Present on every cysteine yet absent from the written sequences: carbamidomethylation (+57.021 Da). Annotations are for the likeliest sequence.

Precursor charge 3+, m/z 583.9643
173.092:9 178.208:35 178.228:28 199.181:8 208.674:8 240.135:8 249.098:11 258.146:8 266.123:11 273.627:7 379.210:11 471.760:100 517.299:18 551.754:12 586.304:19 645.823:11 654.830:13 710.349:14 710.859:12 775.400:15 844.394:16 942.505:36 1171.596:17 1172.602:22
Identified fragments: 173.09 -> a(2)+, 258.15 -> y(2)-H2O+, 379.21 -> internal IQH, 517.30 -> y(4)+, 586.30 -> y(9)++, 645.82 -> y(10)-H2O++, 654.83 -> y(10)++, 710.35 -> y(11)-NH3++, 775.40 -> y(12)++, 844.39 -> b(8)-H2O+, 1171.60 -> y(9)+, 1172.60 -> y(9)+ 13C
Top candidate: EAIQHPADEK(+114.04)LQEK
Est. probability: 90%
PTMs: a diglycine remnant of ubiquitin on K10
Calculated mass: 1748.8693 Da
Precursor error: +1.0 ppm
Matched intensity: 39%
Bond coverage: 4 of 13
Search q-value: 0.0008
Taxon: Homo sapiens

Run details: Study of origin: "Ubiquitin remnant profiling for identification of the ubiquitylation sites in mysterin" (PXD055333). The sample material stems from Homo sapiens. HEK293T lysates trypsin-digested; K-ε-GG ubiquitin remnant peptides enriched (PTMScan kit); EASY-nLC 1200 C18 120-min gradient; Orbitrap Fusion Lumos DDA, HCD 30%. The sample: strain: HEK293T; material: cells; genotype: mysterin wild type overexpression; extract: K-ε-GG ubiquitin remnant peptide enrichment. Digestion was done with trypsin. Acquisition details: instrument Orbitrap Fusion Lumos, fragmentation HCD.